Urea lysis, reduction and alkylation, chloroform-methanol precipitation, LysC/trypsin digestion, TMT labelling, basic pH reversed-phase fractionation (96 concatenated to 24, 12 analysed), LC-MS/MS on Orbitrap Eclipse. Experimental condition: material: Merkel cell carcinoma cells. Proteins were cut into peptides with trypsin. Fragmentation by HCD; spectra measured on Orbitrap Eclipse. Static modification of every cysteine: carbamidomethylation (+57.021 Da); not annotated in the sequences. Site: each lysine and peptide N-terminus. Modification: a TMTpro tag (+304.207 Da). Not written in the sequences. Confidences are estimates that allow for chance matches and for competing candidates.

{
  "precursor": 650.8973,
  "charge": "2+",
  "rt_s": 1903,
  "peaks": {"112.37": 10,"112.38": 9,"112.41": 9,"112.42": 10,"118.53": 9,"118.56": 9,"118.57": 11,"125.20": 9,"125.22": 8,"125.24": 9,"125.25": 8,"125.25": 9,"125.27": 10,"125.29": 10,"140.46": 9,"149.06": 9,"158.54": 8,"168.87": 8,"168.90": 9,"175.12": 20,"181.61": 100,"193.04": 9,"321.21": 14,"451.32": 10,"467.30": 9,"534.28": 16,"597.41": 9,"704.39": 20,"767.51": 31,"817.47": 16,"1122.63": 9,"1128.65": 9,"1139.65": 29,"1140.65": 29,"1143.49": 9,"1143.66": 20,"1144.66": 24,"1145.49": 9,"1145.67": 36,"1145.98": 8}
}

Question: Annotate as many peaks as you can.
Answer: 175.12 y1 | 597.41 y5 | 767.51 y7 | 534.28 b2 | 704.39 b4 | 817.47 b5 | 467.30 y4-NH3

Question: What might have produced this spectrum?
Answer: NDAVLPLVR
ID confidence: 0.95

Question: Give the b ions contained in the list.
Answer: b2, b4 and b5.

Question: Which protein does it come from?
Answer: Ras GTPase-activating protein 2 (RASA2, Q15283), residues 358 to 366.